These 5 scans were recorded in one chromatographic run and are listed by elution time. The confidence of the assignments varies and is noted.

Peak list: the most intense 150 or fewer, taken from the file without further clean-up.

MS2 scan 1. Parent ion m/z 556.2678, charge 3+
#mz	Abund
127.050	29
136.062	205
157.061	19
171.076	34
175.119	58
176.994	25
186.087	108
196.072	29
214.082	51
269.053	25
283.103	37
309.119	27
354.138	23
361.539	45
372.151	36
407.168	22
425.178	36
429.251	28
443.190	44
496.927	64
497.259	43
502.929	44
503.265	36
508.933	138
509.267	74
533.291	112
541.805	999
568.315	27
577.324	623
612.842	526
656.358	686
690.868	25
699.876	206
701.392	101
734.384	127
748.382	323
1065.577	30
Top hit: TS(ph)SSAAPQRPISTQR [good, 90%]
Measured neutral mass: 1665.782 Da
Order taken from the database: T1-S2, P7-Q8, P10-Q14
Interpreted peaks: [(171.076, "b2-H3PO4+"), (175.119, "y1+"), (269.053, "b2+"), (429.251, "y7++"), (533.291, "y9-NH3++"), (541.805, "y9++"), (568.315, "y10-H2O++"), (577.324, "y10++"), (612.842, "y11++"), (656.358, "y12++"), (690.868, "y13-H2O++"), (699.876, "y13++"), (701.392, "y6+"), (734.384, "y14-H3PO4++"), (1065.577, "y9-NH3+")]

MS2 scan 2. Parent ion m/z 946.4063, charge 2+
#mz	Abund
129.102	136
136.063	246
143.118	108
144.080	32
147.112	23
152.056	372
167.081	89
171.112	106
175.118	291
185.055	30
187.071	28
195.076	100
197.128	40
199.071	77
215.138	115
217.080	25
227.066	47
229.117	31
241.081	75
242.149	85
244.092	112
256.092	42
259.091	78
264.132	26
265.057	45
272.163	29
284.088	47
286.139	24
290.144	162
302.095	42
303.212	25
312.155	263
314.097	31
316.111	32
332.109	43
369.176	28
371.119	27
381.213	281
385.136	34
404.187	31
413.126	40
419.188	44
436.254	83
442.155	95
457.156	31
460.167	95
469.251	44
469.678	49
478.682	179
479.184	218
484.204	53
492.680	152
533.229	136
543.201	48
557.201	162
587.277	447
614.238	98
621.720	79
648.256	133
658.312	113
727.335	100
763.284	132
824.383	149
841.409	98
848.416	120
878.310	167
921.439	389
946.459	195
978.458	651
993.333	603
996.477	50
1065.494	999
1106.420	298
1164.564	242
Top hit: GLTDDQVSGPPS(ph)APAEDR [firm, 99%]
Measured neutral mass: 1890.798 Da
Order taken from the database: G1-L2, D4-S12, P14-A15
Interpreted peaks: [(143.118, "a2+"), (171.112, "b2+"), (175.118, "y1+"), (197.128, "int. LT-H2O"), (199.071, "int. TD-H2O"), (215.138, "int. LT"), (217.080, "int. TD"), (244.092, "int. DQ"), (265.057, "int. PS(ph)"), (272.163, "b3+"), (290.144, "y2+"), (314.097, "int. TDD-H2O"), (316.111, "int. AED"), (332.109, "int. TDD"), (369.176, "b4-H2O+"), (419.188, "y3+"), (460.167, "int. TDDQ"), (484.204, "b5-H2O+"), (587.277, "y5+"), (658.312, "y6+"), (727.335, "y7-H3PO4+"), (824.383, "y8-H3PO4+"), (921.439, "y9-H3PO4+"), (978.458, "y10-H3PO4+"), (1065.494, "y11-H3PO4+"), (1164.564, "y12-H3PO4+")]

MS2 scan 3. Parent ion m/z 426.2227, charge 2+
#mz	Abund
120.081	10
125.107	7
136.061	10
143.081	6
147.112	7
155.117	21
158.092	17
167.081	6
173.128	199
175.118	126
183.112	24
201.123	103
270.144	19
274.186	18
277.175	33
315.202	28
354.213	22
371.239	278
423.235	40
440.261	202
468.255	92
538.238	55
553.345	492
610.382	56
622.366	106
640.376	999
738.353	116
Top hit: ISLS(ph)PVR [tentative, 50%]; or LSLS(ph)PVR [tentative, 50%]
Measured neutral mass: 850.431 Da
Interpreted peaks (top candidate): [(158.092, "y1-NH3+"), (173.128, "a2+"), (175.118, "y1+"), (183.112, "b2-H2O+"), (201.123, "b2+"), (274.186, "y2+"), (277.175, "y5-H3PO4++"), (354.213, "y3-NH3+"), (371.239, "y3+"), (440.261, "y4-H3PO4+"), (538.238, "y4+"), (553.345, "y5-H3PO4+"), (640.376, "y6-H3PO4+"), (738.353, "y6+")]

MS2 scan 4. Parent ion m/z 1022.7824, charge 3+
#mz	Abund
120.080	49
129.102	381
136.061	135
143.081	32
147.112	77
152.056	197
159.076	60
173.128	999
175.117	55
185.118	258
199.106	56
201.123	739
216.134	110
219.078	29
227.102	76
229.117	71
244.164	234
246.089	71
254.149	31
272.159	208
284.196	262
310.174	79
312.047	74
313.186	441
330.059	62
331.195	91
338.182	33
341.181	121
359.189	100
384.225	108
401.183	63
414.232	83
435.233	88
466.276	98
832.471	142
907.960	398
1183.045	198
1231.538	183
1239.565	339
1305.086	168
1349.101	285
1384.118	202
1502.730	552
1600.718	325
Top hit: SLASMNSDC(cam)STPSKPTSESFDLELAS(ph)PK [fair, 80%]; or SLASMNSDC(cam)STPSKPTSES(ph)FDLELASPK [speculative, 5%]
Measured neutral mass: 3065.325 Da
Interpreted peaks (top candidate): [(120.080, "imm(F)"), (129.102, "y1-H2O+"), (147.112, "y1+"), (159.076, "int. AS"), (173.128, "a2+"), (199.106, "int. TP"), (201.123, "b2+"), (216.134, "int. SK"), (219.078, "int. SM"), (229.117, "int. DL"), (244.164, "y2+"), (246.089, "int. MN"), (254.149, "b3-H2O+"), (272.159, "b3+"), (313.186, "y3-H3PO4+"), (331.195, "a4+"), (341.181, "b4-H2O+"), (359.189, "b4+"), (384.225, "y4-H3PO4+"), (414.232, "int. TPSK"), (907.960, "y17-H3PO4++"), (1183.045, "y22-H3PO4++"), (1349.101, "y25-H3PO4++"), (1502.730, "y14-H3PO4+"), (1600.718, "y14+")]

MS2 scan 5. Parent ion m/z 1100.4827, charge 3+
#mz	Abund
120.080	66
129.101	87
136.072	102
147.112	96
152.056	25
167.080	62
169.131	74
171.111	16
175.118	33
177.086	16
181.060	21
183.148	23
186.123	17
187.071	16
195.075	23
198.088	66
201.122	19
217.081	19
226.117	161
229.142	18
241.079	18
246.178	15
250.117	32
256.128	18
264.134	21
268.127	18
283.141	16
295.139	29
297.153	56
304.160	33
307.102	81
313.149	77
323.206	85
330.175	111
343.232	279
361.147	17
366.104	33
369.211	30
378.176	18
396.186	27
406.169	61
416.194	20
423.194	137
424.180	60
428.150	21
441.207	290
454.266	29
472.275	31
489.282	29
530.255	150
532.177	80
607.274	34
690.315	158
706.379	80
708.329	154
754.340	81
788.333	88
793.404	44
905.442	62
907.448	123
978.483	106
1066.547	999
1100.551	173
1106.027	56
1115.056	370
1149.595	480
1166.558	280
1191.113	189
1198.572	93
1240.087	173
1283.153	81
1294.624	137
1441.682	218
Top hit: GSVS(ph)QPST(ph)PS(ph)PPKPTGIFQTSANSSFEPVK [tentative, 50%]; or GS(ph)VSQPST(ph)PS(ph)PPKPTGIFQTSANSSFEPVK [speculative, 35%]; or GSVS(ph)QPS(ph)TPS(ph)PPKPTGIFQTSANSSFEPVK [speculative, 5%]
Measured neutral mass: 3298.426 Da
Interpreted peaks (top candidate): [(120.080, "imm(F)"), (129.101, "y1-H2O+"), (147.112, "y1+"), (171.111, "int. GI"), (226.117, "b3-H2O+"), (246.178, "y2+"), (256.128, "int. PTG"), (313.149, "b4-H3PO4+"), (323.206, "int. PPK"), (343.232, "y3+"), (366.104, "int. PST(ph)"), (369.211, "int. PTGI"), (441.207, "b5-H3PO4+"), (454.266, "y4-H2O+"), (472.275, "y4+"), (706.379, "y6+"), (793.404, "y7+"), (905.442, "y17++"), (907.448, "y8+"), (978.483, "y9+"), (1066.547, "y20++"), (1149.595, "y22-H3PO4++"), (1166.558, "y11+"), (1198.572, "y22++"), (1240.087, "y23-H3PO4++"), (1294.624, "y12+"), (1441.682, "y13+")]

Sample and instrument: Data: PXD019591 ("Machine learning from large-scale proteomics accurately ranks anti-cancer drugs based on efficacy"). Sample source (organism): Homo sapiens. Proteins were proteolysed with trypsin. For these measurements the instrument was Q Exactive Plus.